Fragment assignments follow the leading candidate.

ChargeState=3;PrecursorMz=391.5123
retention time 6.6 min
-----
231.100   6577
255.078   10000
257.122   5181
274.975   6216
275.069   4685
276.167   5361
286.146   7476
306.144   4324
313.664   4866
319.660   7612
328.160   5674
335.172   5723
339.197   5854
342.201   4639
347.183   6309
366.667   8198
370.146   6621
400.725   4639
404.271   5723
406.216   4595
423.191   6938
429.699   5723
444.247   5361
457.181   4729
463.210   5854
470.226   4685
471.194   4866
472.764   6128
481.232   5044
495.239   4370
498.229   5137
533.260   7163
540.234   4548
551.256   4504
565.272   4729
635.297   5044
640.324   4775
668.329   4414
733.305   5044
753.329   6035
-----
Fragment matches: nothing assigned
Assignment: no reliable match
Neutral mass: 1171.515 Da

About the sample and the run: Instrument for these spectra: timsTOF Pro.